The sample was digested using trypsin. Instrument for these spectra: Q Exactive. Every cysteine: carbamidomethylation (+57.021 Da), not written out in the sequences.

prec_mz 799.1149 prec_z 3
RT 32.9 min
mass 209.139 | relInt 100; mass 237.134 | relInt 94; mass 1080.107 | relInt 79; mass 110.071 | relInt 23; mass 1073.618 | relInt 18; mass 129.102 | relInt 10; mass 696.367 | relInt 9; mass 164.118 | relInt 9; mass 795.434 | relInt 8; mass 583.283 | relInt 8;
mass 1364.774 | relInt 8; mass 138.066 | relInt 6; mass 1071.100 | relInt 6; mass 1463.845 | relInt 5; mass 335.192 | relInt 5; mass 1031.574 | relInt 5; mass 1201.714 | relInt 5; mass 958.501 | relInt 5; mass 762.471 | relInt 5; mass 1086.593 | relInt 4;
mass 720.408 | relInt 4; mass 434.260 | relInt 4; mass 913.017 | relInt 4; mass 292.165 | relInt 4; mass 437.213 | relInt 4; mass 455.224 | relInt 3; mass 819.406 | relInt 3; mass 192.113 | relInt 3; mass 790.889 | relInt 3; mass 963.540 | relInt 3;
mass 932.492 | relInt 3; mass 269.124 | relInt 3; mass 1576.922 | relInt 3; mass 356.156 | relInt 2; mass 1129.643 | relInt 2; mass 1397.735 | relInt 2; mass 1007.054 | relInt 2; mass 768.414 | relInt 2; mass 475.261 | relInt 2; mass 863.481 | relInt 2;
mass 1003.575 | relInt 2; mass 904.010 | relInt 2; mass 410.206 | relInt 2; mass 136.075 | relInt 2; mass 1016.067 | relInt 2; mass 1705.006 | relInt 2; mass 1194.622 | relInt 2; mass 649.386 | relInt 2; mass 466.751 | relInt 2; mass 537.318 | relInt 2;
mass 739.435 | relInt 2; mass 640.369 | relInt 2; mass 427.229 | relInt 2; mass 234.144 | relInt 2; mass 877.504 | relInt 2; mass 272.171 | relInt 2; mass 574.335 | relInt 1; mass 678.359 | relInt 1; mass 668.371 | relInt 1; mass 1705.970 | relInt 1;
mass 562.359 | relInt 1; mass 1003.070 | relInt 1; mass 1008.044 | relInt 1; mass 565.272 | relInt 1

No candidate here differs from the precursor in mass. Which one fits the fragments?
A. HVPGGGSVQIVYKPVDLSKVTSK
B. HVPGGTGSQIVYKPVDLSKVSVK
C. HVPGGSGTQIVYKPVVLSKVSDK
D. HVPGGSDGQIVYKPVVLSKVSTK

Answer: A (HVPGGGSVQIVYKPVDLSKVTSK).

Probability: 99%
Interpreted peaks: y2 (234.144) | y3 (335.192) | y4 (434.260) | y5 (562.359) | y6 (649.386) | y7 (762.471) | y8 (877.504) | y10 (1073.618) | y10^2+ (537.318) | y11 (1201.714) | y12 (1364.774) | y13 (1463.845) | y14 (1576.922) | y15 (1705.006) | y19^2+ (1003.070) | y21^2+ (1080.107) | y21^3+ (720.408) | y22^2+ (1129.643) | b2 (237.134) | b9 (819.406) | b9^2+ (410.206) | b10 (932.492) | b10^2+ (466.751) | b11 (1031.574) | b12 (1194.622) | y1-H2O (129.102) | y21-H2O^2+ (1071.100) | a2 (209.139) | internal PGGG (269.124) | internal YK (292.165) | internal PGGGS (356.156) | internal PGGGSV (455.224) | internal PVDLSK (640.369) | H immonium (110.071) | Y immonium (136.075) | y19^2+ iso1 (1003.575)